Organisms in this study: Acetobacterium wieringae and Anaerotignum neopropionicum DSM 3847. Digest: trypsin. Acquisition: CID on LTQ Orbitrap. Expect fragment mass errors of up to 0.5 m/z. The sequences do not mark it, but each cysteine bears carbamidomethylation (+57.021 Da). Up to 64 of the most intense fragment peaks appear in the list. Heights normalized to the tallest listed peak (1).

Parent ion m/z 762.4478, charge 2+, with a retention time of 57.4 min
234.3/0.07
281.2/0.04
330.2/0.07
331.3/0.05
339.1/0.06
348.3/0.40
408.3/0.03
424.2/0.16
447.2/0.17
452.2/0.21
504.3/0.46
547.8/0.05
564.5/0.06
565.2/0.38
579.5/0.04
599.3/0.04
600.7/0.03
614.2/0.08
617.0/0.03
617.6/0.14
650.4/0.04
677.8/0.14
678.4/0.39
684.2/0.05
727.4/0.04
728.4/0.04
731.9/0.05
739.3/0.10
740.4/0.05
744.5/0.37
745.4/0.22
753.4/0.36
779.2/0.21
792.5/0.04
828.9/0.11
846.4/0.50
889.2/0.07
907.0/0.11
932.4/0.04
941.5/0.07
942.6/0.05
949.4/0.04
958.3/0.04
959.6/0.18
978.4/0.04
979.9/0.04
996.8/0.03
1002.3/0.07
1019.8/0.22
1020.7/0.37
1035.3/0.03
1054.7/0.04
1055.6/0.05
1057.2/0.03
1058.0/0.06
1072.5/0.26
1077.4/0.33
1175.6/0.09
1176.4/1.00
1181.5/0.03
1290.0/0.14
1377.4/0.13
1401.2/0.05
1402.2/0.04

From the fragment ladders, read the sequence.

From precursor m/z 762.4478 and charge 2+, the neutral mass comes to 1522.881 Da.

y series, read from the C-terminus, starting from water plus a proton (19.018):
y2 234.3: +215.3 = a mass that would fit K/Q + S, or N + T
y3 348.3: +114.0 = N
y4 447.2: +98.9 = V
y5 504.3: +57.1 = G
y6 617.6: +113.3 = L/I
y8 846.4: +228.8 = a mass that would fit D + N, or K/Q + T
y9 959.6: +113.2 = L/I
y10 1072.5: +112.9 = L/I
MH+ exceeds the last y ion by 451.4, corresponding to a stretch that the mass alone does not identify

From a start of one proton (1.007), the b ions read from the N-terminal end:
b(n) 339.1: +338.1 = a stretch that the mass alone does not identify
b(n) 452.2: +113.1 = L/I
b(n) 565.2: +113.0 = L/I
b(n) 678.4: +113.2 = L/I
b(n) 779.2: +100.8 = T
b(n) 1020.7: +241.5 = a mass that would fit K/Q + L/I
b(n) 1077.4: +56.7 = G
b(n) 1176.4: +99.0 = V
Remaining mass between the last b ion and MH+ - H2O: 329.5 = a stretch that the mass alone does not identify

b 779.2 plus y 617.6 differs from the neutral mass plus two protons by 128.1 = K/Q

Partial sequence: [338.1 Da]LLLT(K/Q)LGVN[215.3 Da]. L is written for L/I.

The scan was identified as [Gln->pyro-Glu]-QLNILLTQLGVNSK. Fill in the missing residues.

The gap of 338.1 is [Gln->pyro-Glu]-QLN, calculated 338.159.
The gap of 215.3 is SK, calculated 215.127.
Peptide mass: 1522.872 Da (calculated).

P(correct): 0.99
Ion assignments: [(234.3, "y2"), (330.2, "y3-H2O"), (339.1, "b3"), (348.3, "y3"), (424.2, "a4 or y8 2+"), (447.2, "y4"), (452.2, "b4"), (504.3, "y5"), (565.2, "b5"), (599.3, "y6-H2O"), (617.6, "y6"), (678.4, "b6"), (727.4, "y7-H2O"), (753.4, "precursor-H2O 2+"), (779.2, "b7"), (846.4, "y8"), (941.5, "y9-H2O"), (959.6, "y9"), (1020.7, "b9"), (1054.7, "y10-H2O"), (1055.6, "y10-NH3"), (1072.5, "y10"), (1077.4, "b10"), (1176.4, "b11")]